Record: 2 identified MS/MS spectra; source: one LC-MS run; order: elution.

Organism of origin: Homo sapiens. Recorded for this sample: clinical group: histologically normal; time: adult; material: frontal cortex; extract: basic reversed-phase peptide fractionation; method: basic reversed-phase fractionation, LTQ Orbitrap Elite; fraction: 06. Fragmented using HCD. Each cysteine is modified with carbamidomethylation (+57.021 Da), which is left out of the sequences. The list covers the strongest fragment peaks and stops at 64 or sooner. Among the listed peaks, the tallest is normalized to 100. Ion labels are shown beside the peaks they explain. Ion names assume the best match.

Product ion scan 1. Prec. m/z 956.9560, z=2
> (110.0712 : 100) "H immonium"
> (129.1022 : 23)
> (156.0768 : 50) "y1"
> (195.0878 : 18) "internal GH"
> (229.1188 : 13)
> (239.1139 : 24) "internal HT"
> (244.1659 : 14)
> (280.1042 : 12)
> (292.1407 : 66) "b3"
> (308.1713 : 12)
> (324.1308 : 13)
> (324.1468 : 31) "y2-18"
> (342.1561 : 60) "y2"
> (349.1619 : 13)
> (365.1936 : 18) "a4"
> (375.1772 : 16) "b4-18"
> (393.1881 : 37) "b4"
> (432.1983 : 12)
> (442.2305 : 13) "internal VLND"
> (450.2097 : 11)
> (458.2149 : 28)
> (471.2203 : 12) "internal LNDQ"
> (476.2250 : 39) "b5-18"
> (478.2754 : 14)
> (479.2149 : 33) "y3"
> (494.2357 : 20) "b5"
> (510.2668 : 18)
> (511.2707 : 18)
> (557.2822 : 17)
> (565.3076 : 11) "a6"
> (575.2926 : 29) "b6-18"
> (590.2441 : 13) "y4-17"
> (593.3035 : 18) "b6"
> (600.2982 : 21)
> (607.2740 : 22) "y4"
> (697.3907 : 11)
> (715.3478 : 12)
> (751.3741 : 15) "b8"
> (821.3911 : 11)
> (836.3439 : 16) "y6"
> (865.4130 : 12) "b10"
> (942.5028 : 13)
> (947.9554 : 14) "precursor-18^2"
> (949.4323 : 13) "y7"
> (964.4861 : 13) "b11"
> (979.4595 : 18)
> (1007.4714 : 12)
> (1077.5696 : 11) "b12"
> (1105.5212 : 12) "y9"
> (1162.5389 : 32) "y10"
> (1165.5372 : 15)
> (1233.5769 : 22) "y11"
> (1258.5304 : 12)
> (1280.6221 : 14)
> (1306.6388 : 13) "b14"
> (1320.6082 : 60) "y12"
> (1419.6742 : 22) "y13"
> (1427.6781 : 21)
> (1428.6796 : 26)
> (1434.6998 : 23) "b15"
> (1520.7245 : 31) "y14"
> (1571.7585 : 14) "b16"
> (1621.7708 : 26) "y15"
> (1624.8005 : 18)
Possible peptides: {"PGHTTVSAGGVLNDQHWH": "very high"}
Modifications: none
Elemental formula: C83H121N27O26
Precursor error: -0.1 ppm
Order taken from the database: P1-H3, N13-D14

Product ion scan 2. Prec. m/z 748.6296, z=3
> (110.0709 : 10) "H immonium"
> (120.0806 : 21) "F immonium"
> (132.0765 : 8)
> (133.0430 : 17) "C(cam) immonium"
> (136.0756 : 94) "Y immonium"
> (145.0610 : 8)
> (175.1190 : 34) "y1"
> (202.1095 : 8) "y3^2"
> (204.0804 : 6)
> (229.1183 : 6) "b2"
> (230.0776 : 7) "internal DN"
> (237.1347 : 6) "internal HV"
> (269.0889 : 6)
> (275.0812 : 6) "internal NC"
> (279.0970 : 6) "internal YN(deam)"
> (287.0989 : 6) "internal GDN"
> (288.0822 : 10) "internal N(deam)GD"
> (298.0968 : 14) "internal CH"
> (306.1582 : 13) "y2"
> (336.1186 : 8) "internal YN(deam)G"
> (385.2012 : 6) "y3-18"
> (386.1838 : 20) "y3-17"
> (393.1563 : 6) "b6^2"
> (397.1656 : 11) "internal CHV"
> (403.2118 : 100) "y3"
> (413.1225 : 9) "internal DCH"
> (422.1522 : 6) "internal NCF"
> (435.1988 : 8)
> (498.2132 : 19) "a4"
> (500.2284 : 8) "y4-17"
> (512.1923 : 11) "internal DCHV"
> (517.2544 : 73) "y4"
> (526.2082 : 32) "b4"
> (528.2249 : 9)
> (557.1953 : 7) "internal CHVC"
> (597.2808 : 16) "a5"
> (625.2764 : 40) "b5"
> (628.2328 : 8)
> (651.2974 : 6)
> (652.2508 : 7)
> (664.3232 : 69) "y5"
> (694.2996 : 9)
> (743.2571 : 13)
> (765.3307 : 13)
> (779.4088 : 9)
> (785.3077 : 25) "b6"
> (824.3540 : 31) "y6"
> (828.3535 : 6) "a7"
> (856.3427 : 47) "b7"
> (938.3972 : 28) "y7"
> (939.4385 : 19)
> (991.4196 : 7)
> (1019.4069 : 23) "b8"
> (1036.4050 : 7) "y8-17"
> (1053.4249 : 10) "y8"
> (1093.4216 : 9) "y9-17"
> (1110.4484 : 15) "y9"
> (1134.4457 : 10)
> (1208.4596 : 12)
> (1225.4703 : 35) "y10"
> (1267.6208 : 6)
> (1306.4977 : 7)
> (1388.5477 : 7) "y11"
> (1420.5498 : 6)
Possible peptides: {"LDCHVCAYN(deam)GDNCFNPMR": "very high"}
Modifications: deamidation on N9
Elemental formula: C91H134N28O31S4
Precursor error: +0.8 ppm
Order taken from the database: L1-D2, C3-H4